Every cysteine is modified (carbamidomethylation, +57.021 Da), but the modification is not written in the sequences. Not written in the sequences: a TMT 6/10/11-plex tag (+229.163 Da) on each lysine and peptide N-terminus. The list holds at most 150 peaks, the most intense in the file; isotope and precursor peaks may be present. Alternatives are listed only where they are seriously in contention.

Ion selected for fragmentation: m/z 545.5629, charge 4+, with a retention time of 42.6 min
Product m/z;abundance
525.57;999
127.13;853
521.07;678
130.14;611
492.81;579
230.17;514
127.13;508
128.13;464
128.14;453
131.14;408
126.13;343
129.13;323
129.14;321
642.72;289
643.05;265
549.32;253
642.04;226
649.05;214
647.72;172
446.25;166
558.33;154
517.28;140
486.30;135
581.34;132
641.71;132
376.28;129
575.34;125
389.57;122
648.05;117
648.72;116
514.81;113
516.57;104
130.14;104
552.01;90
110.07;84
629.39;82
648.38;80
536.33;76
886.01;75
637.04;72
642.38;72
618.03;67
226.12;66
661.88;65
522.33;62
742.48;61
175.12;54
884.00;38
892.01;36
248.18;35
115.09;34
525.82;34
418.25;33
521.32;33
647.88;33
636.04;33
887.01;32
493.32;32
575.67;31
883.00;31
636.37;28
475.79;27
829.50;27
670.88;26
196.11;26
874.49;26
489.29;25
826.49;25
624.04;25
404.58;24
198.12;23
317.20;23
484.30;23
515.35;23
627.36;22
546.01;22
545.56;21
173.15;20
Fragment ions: [(376.28, "y1"), (492.81, "y6²⁺"), (317.20, "b1"), (446.25, "b2"), (517.28, "b3"), (486.30, "b5²⁺"), (514.81, "b6²⁺"), (515.35, "y2-NH3"), (629.39, "y3-NH3"), (742.48, "y4-NH3"), (484.30, "y6-NH3²⁺"), (549.32, "b7-H3PO4²⁺"), (661.88, "b9-H3PO4²⁺"), (418.25, "a2"), (489.29, "a3"), (521.07, "precursor-H3PO4⁴⁺"), (545.56, "precursor⁴⁺"), (230.17, "cleaved tag"), (126.13, "reporter ion"), (127.13, "reporter ion"), (127.13, "reporter ion"), (128.13, "reporter ion"), (128.14, "reporter ion"), (129.13, "reporter ion"), (129.14, "reporter ion"), (130.14, "reporter ion"), (130.14, "reporter ion"), (131.14, "reporter ion"), (493.32, "y6²⁺ 13C"), (521.32, "precursor-H3PO4⁴⁺ 13C")]
Possible identities:
* SEAPKGS(ph)PQINRK (99%)
Modifications: phosphorylation on S7
Calculated mass: 2178.2131 Da
Share of listed intensity explained: 62%
Cleavages seen: 7 of 12
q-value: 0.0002
Organism: Mus musculus
Residues the ladder does not order: P4-K5, P8-R12

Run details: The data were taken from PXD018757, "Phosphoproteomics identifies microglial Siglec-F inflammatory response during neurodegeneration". The sample derives from Mus musculus. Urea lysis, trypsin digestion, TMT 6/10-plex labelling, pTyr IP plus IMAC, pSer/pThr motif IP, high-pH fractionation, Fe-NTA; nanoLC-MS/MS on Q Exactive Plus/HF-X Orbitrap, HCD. The sample: method: TMT labelled, phosphopeptide enrichment, LC-MS/MS. Enzyme used for proteolysis: trypsin. Fragmented by HCD.